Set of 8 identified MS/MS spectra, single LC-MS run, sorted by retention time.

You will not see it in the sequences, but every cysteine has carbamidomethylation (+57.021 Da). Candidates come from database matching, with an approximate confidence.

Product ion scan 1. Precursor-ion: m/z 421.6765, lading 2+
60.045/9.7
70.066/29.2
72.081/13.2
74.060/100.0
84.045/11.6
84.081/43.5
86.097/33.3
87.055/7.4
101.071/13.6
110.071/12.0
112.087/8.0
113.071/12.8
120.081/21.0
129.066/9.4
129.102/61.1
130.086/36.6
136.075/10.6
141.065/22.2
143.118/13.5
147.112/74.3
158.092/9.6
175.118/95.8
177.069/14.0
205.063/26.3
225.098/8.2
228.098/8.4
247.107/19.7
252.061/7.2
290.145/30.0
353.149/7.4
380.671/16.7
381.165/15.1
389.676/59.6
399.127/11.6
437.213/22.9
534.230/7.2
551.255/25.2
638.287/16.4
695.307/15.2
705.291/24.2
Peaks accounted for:
y1	175.118
y2	290.145
y3	437.213
y4	551.255
y5	638.287
y6	695.307
b2	205.063
y1-NH3	158.092
y4-NH3	534.230
b2-CH4SO	141.065
b3-CH4SO	228.098
a2	177.069
parent-CH4SO++	389.676
S immonium	60.045
N immonium	87.055
R-NH3 immonium	112.087
F immonium	120.081
Proposed peptide: M(ox)GSNFDR (99%)
Share of listed intensity explained: 41%
From protein: Heterogeneous nuclear ribonucleoprotein M (hnrnpm, F1R2E0)

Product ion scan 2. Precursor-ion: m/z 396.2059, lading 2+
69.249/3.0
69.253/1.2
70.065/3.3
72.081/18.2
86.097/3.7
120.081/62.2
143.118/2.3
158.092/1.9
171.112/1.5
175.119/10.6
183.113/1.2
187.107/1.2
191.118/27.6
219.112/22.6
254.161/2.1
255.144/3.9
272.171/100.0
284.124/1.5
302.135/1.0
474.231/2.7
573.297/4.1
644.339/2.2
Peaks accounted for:
y5	573.297
y6	644.339
b2	219.112
a2	191.118
P immonium	70.065
F immonium	120.081
Proposed peptide: FAPNQSK (85%)
Share of listed intensity explained: 44%
From protein: Band 4.1-like protein 3b (epb41l3b, Q6NSM6)

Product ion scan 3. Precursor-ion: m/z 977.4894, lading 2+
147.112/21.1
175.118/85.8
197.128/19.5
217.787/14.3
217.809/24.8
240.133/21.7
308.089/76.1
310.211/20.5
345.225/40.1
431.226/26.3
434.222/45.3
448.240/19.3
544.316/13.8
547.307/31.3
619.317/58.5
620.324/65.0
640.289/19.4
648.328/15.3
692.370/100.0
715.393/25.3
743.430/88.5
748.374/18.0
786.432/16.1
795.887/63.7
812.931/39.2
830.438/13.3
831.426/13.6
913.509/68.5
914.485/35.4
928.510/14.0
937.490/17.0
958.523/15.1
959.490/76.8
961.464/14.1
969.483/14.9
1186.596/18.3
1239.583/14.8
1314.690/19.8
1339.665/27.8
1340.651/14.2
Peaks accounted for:
y1	147.112
y4	448.240
y5	547.307
y7	715.393
y8	786.432
y10	928.510
y12	1186.596
y13	1314.690
y17++	812.931
b7	640.289
b13	1239.583
Proposed peptide: AEEPAAAKEEAAAPAVEATK (90%)
Share of listed intensity explained: 18%
From protein: MARCKS-related protein 1-B (marcksl1b, Q6NWH2)

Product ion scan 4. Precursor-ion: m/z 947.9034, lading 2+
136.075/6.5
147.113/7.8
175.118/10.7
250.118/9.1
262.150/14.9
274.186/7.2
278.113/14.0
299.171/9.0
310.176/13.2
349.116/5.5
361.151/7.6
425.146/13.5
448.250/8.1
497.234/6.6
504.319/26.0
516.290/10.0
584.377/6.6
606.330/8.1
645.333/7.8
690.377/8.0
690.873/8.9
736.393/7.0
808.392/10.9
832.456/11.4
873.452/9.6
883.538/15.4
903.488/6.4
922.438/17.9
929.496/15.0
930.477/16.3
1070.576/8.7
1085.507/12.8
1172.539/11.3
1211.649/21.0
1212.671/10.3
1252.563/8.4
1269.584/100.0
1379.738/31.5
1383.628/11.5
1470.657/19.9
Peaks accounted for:
y1	175.118
y4	516.290
y5	645.333
y6	808.392
y7	922.438
y8	1085.507
y9	1172.539
y10	1269.584
y11	1383.628
y12	1470.657
b2	278.113
b3	425.146
y10-NH3	1252.563
b3-CH4SO	361.151
a2	250.118
int M(ox)SN	349.116
Y immonium	136.075
Proposed peptide: NYM(ox)SNPSYNYEQVNR (99%)
Share of listed intensity explained: 50%
From protein: Cytoplasmic dynein 1 heavy chain 1 (dync1h1, Q2LEK1)

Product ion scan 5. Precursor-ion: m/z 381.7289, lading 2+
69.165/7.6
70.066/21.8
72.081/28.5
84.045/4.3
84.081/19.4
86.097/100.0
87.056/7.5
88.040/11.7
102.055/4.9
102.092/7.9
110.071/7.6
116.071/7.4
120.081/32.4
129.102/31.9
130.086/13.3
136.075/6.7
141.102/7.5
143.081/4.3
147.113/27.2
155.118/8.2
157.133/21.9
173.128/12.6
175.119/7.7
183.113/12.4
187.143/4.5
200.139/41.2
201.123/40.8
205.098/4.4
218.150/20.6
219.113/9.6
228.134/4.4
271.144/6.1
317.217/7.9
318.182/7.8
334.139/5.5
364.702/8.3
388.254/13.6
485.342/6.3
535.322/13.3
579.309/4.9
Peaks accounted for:
y1	147.113
y2	218.150
y3	317.217
y4	388.254
y5	535.322
b2	228.134
y1-H2O	129.102
y1-NH3	130.086
y2-NH3	201.123
a1	87.056
a2	200.139
int FA	219.113
int FAV	318.182
V immonium	72.081
K-NH3 immonium	84.081
L/I immonium	86.097
F immonium	120.081
Proposed peptide: NLFAVAK (99%)
Share of listed intensity explained: 68%
From protein: Synaptic vesicle membrane protein VAT-1 homolog (vat1, Q8JFV8)

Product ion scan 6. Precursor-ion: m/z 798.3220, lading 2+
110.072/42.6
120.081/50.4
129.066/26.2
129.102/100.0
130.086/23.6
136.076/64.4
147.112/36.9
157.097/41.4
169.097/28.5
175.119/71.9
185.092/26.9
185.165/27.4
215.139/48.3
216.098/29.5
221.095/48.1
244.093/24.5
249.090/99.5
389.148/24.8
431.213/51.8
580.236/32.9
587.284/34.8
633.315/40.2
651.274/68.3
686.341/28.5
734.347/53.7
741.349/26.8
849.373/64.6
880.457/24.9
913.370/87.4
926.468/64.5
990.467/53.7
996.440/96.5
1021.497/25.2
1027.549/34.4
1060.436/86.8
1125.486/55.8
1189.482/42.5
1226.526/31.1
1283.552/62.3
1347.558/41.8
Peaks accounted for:
y1	175.119
y4	580.236
y5	651.274
y7	913.370
y8	1060.436
y9	1189.482
y11	1347.558
b2	249.090
y6-CH4SO	734.347
y7-CH4SO	849.373
y8-CH4SO	996.440
y9-CH4SO	1125.486
y10-CH4SO	1226.526
y11-CH4SO	1283.552
b2-CH4SO	185.092
b4-H2O	389.148
a2	221.095
F immonium	120.081
Proposed peptide: M(ox)TGTEFDFAEM(ox)ER (99%)
Share of listed intensity explained: 54%
From protein: Rab GDP dissociation inhibitor (gdi2, Q7ZVL9)

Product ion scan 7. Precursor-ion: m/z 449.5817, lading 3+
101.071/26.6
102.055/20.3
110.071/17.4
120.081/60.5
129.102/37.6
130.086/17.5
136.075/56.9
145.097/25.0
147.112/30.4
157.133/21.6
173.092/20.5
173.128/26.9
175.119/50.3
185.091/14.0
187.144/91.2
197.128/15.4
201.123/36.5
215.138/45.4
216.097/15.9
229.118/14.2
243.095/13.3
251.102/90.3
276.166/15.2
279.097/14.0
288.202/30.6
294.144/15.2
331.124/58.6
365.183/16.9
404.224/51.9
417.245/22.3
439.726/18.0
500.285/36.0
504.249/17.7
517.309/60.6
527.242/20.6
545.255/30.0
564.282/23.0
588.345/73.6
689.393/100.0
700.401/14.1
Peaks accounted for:
y1	175.119
y2	276.166
y3	404.224
y4	517.309
y5	588.345
y6	689.393
b2	215.138
b5	545.255
y4-NH3	500.285
b2-H2O	197.128
b5-H2O	527.242
a2	187.144
int TA-CO	145.097
int TA	173.092
int DI-CO	201.123
int TN	216.097
int DI	229.118
int TND	331.124
Q immonium	101.071
Proposed peptide: TLTNDITALQTR (99%)
Share of listed intensity explained: 58%
From protein: Dolichyl-diphosphooligosaccharide--protein glycosyltransferase subunit 1 (rpn1, Q8AYB9)

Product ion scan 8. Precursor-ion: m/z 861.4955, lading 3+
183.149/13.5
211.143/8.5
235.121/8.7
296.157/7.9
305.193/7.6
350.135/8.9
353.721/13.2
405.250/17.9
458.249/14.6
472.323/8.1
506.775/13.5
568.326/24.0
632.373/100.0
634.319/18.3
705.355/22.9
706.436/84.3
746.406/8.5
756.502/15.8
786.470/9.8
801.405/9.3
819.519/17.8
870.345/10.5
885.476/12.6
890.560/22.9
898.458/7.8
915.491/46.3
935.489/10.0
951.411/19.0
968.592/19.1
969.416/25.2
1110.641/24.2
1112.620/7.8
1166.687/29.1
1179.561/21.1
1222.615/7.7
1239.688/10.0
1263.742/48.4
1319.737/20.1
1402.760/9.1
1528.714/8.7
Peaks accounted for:
y6	756.502
y8	968.592
y10	1166.687
y11	1263.742
y11++	632.373
b7	705.355
b9	915.491
b13	1319.737
b9-NH3	898.458
int PPT	296.157
int PLPP	405.250
int PLPPDN	634.319
Proposed peptide: APLPPDNPLPPPLPPTPDQVIIRK (90%)
Share of listed intensity explained: 45%
From protein: Splicing factor 3A subunit 1 isoform X1 (sf3a1, A0AC58G8E2)

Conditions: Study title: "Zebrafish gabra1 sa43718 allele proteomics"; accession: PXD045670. This sample is of Danio rerio origin. Proteomics of whole brain homogenates from zebrafish larvae carrying the gabra1 sa43718 nonsense allele compared with wildtype siblings. Pools of nine brains per genotype with two biological replicates were analysed to find proteins with abnormal expression after loss of gabra1 function. The protease here was trypsin. The mass spectrometer used for acquisition was Q Exactive.